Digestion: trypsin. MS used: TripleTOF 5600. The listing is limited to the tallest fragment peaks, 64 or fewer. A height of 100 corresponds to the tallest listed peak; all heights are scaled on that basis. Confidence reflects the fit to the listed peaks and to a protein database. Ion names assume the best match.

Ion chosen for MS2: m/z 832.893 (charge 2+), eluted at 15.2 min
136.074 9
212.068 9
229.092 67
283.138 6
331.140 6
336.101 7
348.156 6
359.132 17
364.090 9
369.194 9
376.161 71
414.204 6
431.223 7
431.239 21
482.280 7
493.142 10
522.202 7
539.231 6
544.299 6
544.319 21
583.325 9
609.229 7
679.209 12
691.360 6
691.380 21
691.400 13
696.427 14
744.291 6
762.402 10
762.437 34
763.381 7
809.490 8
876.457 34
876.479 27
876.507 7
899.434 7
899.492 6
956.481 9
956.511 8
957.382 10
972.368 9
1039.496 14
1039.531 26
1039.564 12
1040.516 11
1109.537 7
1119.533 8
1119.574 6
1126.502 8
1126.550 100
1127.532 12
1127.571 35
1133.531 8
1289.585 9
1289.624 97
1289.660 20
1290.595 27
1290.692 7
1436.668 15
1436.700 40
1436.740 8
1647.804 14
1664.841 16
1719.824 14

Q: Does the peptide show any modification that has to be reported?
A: Nope.

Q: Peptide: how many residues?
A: Its length is 14 residues.

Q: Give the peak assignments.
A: {"Y immonium": 136.074, "b2-NH3+": 212.068, "b2+": 229.092, "b3-NH3+": 359.132, "b3+": 376.161, "y4-NH3+": 414.204, "y4+": 431.239, "b4-NH3+": 522.202, "b4+": 539.231, "y5+": 544.319, "b5-NH3+": 609.229, "y6+": 691.380, "y7+": 762.437, "y8+": 876.479, "b8-NH3+": 957.382, "y9+": 1039.531, "y10-NH3+": 1109.537, "y10+": 1126.550, "y11+": 1289.624, "y12+": 1436.700}

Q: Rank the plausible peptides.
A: NNFYSYNAFINAAR - very strong, 99%

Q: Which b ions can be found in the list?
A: b2, b3 and b4.

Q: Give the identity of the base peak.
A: Peak m/z 1126.550 -> y10+: the last 10 residues (SYNAFINAAR), charge 1+.

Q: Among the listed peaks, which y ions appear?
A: y4, y5, y6, y7, y8, y9, y10, y11 and y12.